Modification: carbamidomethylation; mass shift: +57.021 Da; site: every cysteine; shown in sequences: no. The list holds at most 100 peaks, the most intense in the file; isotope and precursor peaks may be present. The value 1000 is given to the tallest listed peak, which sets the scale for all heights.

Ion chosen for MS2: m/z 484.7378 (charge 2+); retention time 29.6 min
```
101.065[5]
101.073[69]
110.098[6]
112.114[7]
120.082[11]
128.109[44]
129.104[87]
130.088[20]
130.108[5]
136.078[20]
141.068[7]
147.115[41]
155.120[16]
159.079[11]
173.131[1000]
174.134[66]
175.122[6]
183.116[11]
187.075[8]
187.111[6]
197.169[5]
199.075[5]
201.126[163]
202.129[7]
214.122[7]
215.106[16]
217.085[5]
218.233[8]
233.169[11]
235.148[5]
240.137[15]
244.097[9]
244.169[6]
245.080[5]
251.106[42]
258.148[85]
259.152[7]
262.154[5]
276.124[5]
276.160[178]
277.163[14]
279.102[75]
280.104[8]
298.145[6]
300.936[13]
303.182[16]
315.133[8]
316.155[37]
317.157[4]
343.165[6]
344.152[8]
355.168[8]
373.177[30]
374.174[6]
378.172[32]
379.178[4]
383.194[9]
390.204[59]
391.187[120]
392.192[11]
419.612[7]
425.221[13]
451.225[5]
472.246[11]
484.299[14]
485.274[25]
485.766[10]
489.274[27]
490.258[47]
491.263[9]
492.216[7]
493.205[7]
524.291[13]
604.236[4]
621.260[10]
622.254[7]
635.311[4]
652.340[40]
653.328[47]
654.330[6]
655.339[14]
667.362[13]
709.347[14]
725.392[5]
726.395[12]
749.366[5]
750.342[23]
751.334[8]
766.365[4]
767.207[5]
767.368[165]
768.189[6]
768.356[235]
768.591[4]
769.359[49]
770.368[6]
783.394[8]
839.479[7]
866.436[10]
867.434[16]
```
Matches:
- TVDYVN(+0.98)EK (confidence 95%)
Mods: deamidation on N6 | Explained intensity: 74% | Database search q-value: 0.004 | From protein: Glucose-6-phosphate isomerase (pgi, A0A1D2LA04) | Position in protein: 357-364
Annotation: 147.115 -> y1, 276.160 -> y2, 391.187 -> y3, 490.258 -> y4, 653.328 -> y5, 768.356 -> y6, 201.126 -> b2, 316.155 -> b3, 129.104 -> y1-H2O, 130.088 -> y1-NH3, 258.148 -> y2-H2O, 373.177 -> y3-H2O, 472.246 -> y4-H2O, 635.311 -> y5-H2O, 750.342 -> y6-H2O, 183.116 -> b2-H2O, 298.145 -> b3-H2O, 173.131 -> a2, 187.111 -> int(VD-CO), 215.106 -> int(VD), 217.085 -> int(N(+0.98)E-CO), 245.080 -> int(N(+0.98)E), 251.106 -> int(DY-CO), 279.102 -> int(DY), 344.152 -> int(VN(+0.98)E), 378.172 -> int(VDY), 136.078 -> imm. Y, 130.108 -> y1-H2O isotope, 174.134 -> a2 isotope, 202.129 -> b2 isotope, 259.152 -> y2-H2O isotope, 277.163 -> y2 isotope, 280.104 -> int(DY) isotope, 317.157 -> b3 isotope, 379.178 -> int(VDY) isotope, 392.192 -> y3 isotope, 491.263 -> y4 isotope, 654.330 -> y5 isotope, 769.359 -> y6 isotope, 770.368 -> y6 2nd isotope

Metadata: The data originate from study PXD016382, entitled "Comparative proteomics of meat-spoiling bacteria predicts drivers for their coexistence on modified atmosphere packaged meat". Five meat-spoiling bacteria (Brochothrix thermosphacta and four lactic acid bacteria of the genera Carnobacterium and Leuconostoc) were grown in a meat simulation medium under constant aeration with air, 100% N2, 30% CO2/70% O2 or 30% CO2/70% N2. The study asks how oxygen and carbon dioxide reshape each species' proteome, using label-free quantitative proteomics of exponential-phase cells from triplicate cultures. Experimental condition: material: bacterial cells; medium: meat simulation medium; time: exponential growth phase. The peptides come from proteins digested with trypsin. For these measurements the instrument was Q Exactive HF-X and fragmentation was done by HCD.